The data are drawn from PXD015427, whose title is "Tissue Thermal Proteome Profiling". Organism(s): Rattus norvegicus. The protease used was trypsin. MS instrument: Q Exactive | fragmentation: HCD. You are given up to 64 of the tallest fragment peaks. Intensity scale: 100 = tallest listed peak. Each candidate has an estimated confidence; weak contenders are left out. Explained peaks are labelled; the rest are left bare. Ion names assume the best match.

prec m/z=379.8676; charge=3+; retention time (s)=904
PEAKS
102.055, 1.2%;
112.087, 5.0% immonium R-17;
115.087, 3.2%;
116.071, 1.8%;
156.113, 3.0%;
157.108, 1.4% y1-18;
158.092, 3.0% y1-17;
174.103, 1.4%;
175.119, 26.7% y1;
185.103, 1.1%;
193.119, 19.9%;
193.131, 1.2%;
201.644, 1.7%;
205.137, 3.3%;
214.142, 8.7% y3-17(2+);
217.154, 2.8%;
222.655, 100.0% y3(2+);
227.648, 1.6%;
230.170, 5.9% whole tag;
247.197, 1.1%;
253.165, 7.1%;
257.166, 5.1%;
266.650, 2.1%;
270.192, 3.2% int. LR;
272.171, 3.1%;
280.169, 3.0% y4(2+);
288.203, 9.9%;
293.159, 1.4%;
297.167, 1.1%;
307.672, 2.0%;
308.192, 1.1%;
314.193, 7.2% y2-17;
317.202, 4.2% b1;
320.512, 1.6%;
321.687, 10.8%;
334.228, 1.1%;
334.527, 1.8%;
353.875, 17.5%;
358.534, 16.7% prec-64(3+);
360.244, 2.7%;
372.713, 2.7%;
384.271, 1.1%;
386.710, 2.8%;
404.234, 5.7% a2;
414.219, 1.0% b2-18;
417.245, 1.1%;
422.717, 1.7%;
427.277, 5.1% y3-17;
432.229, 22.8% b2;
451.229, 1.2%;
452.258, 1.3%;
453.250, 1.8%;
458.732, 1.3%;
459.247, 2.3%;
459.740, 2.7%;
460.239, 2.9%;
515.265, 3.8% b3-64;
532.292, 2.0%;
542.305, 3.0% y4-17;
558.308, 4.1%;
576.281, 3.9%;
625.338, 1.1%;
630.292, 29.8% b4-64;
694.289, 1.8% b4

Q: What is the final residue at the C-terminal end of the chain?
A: Arginine (R).

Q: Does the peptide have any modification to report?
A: Yes. Modification list: a TMT 6/10/11-plex tag on the N-terminus and oxidation on M3.

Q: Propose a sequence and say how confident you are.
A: [TMT6plex]-SDM[Oxidation]DLRR (99%)